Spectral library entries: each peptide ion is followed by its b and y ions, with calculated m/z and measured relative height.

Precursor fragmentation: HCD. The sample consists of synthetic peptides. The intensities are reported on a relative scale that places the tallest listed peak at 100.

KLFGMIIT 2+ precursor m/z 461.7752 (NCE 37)
120.07 (100%) (y1) | 233.15 (21%) (y2) | 242.19 (9%) (b2) | 389.25 (10%) (b3) |
402.25 (1%) (b7^2) | 446.28 (12%) (b4) | 577.32 (68%) (b5) | 690.40 (71%) (b6) |
803.48 (4%) (b7)

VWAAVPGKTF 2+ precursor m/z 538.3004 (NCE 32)
166.09 (9%) (y1) | 267.13 (4%) (y2) | 286.15 (34%) (b2) | 357.19 (22%) (b3) |
395.23 (6%) (y3) | 428.23 (13%) (b4) | 452.25 (4%) (y4) | 527.30 (3%) (b5) |
549.30 (100%) (y5) | 648.37 (12%) (y6) | 719.41 (5%) (y7) | 790.45 (16%) (y8)

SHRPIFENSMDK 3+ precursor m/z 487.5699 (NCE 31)
147.11 (70%) (y1) | 191.10 (11%) (b3^2) | 225.10 (65%) (b2) | 239.63 (7%) (b4^2) |
262.14 (74%) (y2) | 296.17 (57%) (b5^2) | 369.71 (34%) (b6^2) | 381.20 (48%) (b3) |
393.18 (23%) (y3) | 434.23 (48%) (b7^2) | 435.69 (5%) (y7^2) | 478.25 (11%) (b4) |
480.21 (34%) (y4) | 491.25 (73%) (b8^2) | 534.76 (45%) (b9^2) | 540.76 (11%) (y9^2) |
591.34 (72%) (b5) | 594.26 (55%) (y5) | 600.28 (4%) (b10^2) | 618.81 (100%) (y10^2) |
657.80 (12%) (b11^2) | 687.34 (29%) (y11^2) | 723.30 (55%) (y6) | 738.40 (41%) (b6) |
867.45 (30%) (b7) | 870.37 (54%) (y7) | 981.49 (14%) (b8) | 983.45 (4%) (y8) |
1068.52 (16%) (b9) | 1080.50 (9%) (y9)

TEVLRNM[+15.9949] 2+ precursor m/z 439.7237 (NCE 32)
166.05 (5%) (y1) | 231.10 (67%) (b2) | 280.10 (7%) (y2) | 330.17 (3%) (b3) |
436.20 (20%) (y3) | 549.28 (53%) (y4) | 648.35 (100%) (y5) | 713.39 (15%) (b6) |
777.39 (11%) (y6)

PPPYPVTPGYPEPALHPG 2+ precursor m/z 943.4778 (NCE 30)
173.09 (76%) (y2) | 195.11 (42%) (b2) | 310.15 (93%) (y3) | 423.24 (9%) (y4) |
455.23 (89%) (b4) | 494.27 (3%) (y5) | 552.28 (5%) (b5) | 567.78 (7%) (y11^2) |
591.32 (52%) (y6) | 618.31 (6%) (y12^2) | 651.35 (20%) (b6) | 716.37 (13%) (y14^2) |
752.40 (43%) (b7) | 797.90 (2%) (y15^2) | 817.42 (33%) (y8) | 846.43 (10%) (y16^2) |
849.45 (3%) (b8) | 857.44 (42%) (b16^2) | 894.95 (100%) (y17^2) | 906.47 (9%) (b9) |
980.48 (3%) (y9) | 1037.51 (5%) (y10) | 1069.54 (48%) (b10) | 1134.56 (57%) (y11) |
1235.61 (12%) (y12) | 1295.63 (43%) (b12) | 1334.67 (4%) (y13) | 1431.73 (35%) (y14) |
1463.72 (14%) (b14) | 1576.80 (40%) (b15) | 1594.79 (4%) (y15) | 1691.84 (11%) (y16) |
1713.86 (3%) (b16)

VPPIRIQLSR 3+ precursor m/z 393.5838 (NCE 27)
175.12 (1%) (y1) | 197.13 (4%) (b2) | 443.29 (3%) (y7^2) | 491.81 (100%) (y8^2) |
540.34 (19%) (y9^2)